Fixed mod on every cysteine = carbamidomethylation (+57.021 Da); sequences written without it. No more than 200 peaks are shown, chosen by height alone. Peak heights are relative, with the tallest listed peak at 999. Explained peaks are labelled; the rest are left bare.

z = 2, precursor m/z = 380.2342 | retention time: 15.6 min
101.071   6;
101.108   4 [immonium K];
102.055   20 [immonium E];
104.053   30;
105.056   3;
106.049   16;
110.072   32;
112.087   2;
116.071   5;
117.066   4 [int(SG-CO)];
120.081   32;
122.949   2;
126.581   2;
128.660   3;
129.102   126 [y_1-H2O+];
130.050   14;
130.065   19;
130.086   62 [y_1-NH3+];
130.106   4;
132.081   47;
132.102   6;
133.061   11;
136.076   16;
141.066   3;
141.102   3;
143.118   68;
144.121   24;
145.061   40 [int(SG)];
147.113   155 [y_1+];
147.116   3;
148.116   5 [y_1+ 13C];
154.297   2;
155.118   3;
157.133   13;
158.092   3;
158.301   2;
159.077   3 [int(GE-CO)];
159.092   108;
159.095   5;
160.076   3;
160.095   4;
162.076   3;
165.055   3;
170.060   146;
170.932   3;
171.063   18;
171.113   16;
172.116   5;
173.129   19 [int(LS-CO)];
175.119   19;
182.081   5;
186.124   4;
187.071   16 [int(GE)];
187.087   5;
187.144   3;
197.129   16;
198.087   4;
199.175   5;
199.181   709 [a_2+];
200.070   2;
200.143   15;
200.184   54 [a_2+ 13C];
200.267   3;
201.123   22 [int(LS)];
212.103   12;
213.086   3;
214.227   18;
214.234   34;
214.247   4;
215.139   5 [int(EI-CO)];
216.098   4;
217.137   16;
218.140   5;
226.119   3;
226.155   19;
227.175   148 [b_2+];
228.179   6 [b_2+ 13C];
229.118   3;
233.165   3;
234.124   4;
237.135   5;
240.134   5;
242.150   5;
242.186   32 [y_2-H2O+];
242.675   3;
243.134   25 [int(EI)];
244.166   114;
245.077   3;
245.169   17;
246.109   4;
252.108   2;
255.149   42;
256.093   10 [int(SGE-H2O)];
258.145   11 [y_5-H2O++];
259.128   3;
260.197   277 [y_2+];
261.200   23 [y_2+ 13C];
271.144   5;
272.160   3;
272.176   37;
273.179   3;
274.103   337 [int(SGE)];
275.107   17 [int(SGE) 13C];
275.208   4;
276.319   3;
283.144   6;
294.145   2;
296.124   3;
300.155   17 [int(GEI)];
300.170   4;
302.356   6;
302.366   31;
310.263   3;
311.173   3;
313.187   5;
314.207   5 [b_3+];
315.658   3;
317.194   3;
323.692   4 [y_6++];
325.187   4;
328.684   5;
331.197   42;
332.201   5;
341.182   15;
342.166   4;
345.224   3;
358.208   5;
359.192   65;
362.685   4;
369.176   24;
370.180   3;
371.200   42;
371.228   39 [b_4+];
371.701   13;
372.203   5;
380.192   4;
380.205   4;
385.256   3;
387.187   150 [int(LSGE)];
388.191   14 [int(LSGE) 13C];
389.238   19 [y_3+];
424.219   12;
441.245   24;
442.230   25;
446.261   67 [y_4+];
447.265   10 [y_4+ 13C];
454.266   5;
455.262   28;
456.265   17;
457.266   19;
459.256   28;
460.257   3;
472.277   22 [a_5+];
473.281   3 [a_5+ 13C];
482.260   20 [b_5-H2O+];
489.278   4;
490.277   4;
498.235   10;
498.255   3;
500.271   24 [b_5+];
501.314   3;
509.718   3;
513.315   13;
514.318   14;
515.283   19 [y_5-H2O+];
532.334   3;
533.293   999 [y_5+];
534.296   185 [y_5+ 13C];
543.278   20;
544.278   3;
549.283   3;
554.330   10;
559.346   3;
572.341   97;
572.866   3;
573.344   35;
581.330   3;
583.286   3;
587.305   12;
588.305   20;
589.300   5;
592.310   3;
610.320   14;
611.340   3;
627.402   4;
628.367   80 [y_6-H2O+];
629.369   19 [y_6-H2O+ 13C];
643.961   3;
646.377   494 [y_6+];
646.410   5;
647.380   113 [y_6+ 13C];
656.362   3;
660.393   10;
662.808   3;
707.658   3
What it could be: {"ILSGEIK": "99%"}
Chemical formula: C34H62N8O11; Mass error: +0.1 ppm; Share of listed intensity explained: 69%; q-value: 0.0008; Protein: Calmodulin-dependent glutamylase SidJ (sidJ, Q5ZTK6); Residues: 772-778; Organism: Legionella pneumophila; Residues the ladder does not order: none

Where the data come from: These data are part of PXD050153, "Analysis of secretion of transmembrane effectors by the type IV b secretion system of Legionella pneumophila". The origin of the sample is Legionella pneumophila. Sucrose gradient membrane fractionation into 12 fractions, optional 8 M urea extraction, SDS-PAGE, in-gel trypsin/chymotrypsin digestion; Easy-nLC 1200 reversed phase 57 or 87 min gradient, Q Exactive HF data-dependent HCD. Digest: trypsin. Fragmentation type: HCD.